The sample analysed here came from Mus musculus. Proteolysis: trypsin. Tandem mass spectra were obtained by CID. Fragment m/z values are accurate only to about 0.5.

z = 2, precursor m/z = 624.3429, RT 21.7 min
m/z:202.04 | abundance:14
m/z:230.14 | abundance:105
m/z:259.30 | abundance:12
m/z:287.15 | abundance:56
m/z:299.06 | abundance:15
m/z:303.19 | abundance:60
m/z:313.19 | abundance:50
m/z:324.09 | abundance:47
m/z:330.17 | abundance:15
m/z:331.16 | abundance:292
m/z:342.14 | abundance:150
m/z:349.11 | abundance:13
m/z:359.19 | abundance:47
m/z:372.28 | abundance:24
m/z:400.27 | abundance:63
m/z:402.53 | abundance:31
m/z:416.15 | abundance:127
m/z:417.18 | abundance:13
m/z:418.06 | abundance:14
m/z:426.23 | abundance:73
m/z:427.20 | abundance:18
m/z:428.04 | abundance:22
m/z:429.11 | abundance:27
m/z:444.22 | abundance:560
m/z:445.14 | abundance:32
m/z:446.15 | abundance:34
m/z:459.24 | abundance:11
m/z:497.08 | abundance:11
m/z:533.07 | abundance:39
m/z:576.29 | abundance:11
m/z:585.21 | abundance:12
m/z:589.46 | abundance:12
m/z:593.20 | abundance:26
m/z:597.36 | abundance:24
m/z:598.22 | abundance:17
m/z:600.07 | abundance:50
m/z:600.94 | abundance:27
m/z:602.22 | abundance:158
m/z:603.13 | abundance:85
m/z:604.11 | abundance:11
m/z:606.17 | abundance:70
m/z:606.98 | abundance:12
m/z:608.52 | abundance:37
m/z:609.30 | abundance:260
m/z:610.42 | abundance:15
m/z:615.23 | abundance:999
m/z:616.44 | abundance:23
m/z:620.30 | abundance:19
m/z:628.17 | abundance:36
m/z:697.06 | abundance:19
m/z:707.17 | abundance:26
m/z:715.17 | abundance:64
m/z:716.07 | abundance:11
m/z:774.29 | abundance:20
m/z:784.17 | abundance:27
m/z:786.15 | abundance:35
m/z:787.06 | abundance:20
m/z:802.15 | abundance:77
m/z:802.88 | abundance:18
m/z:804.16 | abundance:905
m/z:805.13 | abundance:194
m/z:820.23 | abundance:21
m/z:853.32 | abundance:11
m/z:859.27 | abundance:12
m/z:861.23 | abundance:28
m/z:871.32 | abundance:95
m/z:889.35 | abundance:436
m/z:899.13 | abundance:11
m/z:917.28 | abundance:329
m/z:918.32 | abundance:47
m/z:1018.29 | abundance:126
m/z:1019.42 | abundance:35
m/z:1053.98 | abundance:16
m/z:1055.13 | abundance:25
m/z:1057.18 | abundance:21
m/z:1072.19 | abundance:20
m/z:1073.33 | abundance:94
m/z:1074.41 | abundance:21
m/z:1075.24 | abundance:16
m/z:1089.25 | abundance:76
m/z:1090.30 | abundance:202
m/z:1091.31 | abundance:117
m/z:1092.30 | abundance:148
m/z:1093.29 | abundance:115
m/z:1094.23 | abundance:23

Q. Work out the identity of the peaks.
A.
- y3, 359.19
- y4, 446.15
- y5, 533.07
- y7, 707.17
- y8, 804.16
- y8++, 402.53
- y9, 917.28
- b1, 331.16
- b2, 444.22
- b4, 628.17
- b5, 715.17
- b6, 802.15
- b7, 889.35
- b9, 1073.33
- y4-H2O, 428.04
- y4-NH3, 429.11
- y6-H2O, 602.22
- y8-H2O, 786.15
- b2-H2O, 426.23
- b6-H2O, 784.17
- b7-H2O, 871.32
- a2, 416.15
- a4, 600.07
- a6, 774.29
- prec-H2O++, 615.23
- b2-H2O isotope, 427.20
- b2 isotope, 445.14
- b5 isotope, 716.07
- y8-H2O isotope, 787.06
- y8 isotope, 805.13
- y9 isotope, 918.32
- b9 isotope, 1074.41

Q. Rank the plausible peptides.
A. [+229.1629]-TLPSSSSPSR
Reliability: almost certain, 99%

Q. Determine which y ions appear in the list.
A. y3, y4, y5, y7, y8 and y9.

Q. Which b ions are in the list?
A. b1, b2, b4, b5, b6, b7 and b9.